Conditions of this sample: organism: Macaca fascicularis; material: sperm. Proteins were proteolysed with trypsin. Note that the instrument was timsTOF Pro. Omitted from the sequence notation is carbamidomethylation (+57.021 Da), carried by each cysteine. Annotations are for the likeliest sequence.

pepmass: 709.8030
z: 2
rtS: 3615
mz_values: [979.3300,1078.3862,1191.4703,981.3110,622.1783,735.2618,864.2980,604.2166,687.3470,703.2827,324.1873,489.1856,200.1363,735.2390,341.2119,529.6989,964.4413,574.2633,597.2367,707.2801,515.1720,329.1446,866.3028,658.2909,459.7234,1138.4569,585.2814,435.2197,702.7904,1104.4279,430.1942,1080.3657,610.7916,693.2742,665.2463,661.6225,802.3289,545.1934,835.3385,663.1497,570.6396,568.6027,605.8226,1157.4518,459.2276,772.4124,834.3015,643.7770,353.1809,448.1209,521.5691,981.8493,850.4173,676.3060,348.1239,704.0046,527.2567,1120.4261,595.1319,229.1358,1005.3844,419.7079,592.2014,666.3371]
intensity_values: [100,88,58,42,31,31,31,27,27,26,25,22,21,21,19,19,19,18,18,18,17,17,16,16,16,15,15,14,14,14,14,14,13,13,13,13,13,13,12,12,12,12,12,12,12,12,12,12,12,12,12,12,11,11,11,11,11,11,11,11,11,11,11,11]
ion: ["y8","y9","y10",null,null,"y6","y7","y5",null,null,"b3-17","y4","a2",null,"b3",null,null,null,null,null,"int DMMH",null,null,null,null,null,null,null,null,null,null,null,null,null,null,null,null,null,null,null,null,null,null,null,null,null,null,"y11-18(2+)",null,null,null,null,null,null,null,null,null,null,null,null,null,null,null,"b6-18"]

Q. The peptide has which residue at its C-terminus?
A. Alanine (A)

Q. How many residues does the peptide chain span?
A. Length: 12 residues.

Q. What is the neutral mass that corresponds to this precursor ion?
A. With 1.00728 as the proton mass, (m/z − 1.00728) × 2 = 1417.591 Da.

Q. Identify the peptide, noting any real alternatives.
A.
- NILVDEMDMMHA (99%)

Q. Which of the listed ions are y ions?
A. y4, y5, y6, y7, y8, y9 and y10.